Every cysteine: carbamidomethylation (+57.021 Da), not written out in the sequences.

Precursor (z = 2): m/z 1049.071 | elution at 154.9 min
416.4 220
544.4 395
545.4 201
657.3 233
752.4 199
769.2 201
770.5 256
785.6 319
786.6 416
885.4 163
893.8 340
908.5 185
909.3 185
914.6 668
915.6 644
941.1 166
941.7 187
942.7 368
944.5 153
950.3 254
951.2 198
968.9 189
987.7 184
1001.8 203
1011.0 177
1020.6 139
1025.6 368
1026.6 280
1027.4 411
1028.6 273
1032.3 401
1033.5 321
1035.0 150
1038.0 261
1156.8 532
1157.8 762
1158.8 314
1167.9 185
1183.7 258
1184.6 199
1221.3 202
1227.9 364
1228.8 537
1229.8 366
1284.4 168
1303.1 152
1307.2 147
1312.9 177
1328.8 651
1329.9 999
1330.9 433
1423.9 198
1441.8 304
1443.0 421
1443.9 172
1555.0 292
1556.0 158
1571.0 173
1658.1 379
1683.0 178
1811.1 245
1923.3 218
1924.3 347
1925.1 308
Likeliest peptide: AQIQSQITALEEQLQQIR, near certain
Chemical formula: C89H153N27O31 | Theoretical neutral mass: 2096.1226 Da | Cleavages seen: 10 of 17 | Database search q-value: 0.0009 | Neutral mass: 2096.127 Da | Specificity: one end was not made by the enzyme | Order not shown by the fragments: A1-Q6, L10-E11, Q16-I17
Fragment ions:
| m/z | ion |
|---|---|
| 416.4 | y3 |
| 544.4 | y4 |
| 657.3 | y5 |
| 785.6 | y6 |
| 914.6 | y7 |
| 1156.8 | y9 |
| 1227.9 | y10 |
| 1328.8 | y11 |
| 1441.8 | y12 |
| 941.7 | b9 |
| 1183.7 | b11 |
| 1312.9 | b12 |
| 1923.3 | b17 |
| 752.4 | b7-NH3 |
| 1423.9 | b13-NH3 or y12-H2O |
| 1184.6 | b11 M+1 |

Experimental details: Organism of origin: Sus scrofa domesticus. Breast fatty tissue homogenised, defatted, decellularised with Triton X-100 or CHAPSO plus lipase, lyophilised; ECM proteins extracted with NaCl and urea/thiourea gradient, pooled, dialysed; LC-MS/MS on LTQ Orbitrap Elite. Protease for the digest: trypsin. Instrument: LTQ Orbitrap Elite. Fragment tolerance: 0.5 m/z.